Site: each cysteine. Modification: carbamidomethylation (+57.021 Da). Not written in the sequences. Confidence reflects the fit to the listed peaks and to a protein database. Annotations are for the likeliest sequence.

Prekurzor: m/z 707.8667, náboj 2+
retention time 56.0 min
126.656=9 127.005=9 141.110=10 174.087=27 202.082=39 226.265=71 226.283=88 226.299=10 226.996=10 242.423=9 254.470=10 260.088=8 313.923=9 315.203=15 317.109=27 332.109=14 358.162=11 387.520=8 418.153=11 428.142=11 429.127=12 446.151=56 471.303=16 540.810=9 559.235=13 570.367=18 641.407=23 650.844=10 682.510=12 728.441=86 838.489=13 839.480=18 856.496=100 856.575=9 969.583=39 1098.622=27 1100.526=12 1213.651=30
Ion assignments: 315.20: y3 +PAK; 471.30: y4 +R; 570.37: y5 +V; 641.41: y6 +A; 728.44: y7 +S; 856.50: y8 +Q; 969.58: y9 +I; 1098.62: y10 +E; 1213.65: y11 +D; 650.84: y12++ +S; 202.08: b2 +NS; 317.11: b3 +D; 446.15: b4 +E; 559.24: b5 +I; 1100.53: b10; 838.49: y8-H2O; 839.48: y8-NH3; 540.81: y10-H2O++; 428.14: b4-H2O; 429.13: b4-NH3; 174.09: a2; 418.15: a4; 332.11: internal SDE; 358.16: internal DEI
Peptide: NSDEIQSAVRPAK
Confidence: 99%
Lower-ranked matches: none close
Chemical formula: C58H99N19O22 | Theoretical neutral mass: 1413.7212 Da | Error: -1.7 ppm | Matched intensity: 70% | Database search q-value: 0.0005 | Precursor neutral mass: 1413.719 Da | Cleavage: one end was not made by the enzyme | Residues the ladder does not order: P11-K13

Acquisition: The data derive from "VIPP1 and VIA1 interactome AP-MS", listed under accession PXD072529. Organisms in this study: Synechocystis sp. PCC 6803 and Chlamydomonas reinhardtii. Sample details: extract: co-immunoprecipitation eluate, in-gel trypsin digest. enzyme=trypsin. Fragmentation method: HCD.